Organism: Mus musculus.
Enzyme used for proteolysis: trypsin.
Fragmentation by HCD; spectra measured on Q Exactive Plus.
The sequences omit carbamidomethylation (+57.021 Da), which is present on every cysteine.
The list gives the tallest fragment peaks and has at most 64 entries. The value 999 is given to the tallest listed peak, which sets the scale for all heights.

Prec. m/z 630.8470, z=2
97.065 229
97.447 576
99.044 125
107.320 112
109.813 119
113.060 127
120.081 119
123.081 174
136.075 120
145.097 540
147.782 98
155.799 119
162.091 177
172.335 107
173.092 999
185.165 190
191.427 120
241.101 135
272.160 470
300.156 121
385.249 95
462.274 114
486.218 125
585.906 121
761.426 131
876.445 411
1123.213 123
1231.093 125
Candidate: TAVLDAIDALMK, high
PTMs: none; Error: -0.1 ppm; From protein: Ran GTPase-activating protein 1 (Rangap1, P46061); Observed mass: 1259.679 Da
Fragment ions: 145.097 a2; 173.092 b2; 272.160 b3; 300.156 int. LDA; 385.249 b4; 462.274 y4; 761.426 y7; 876.445 y8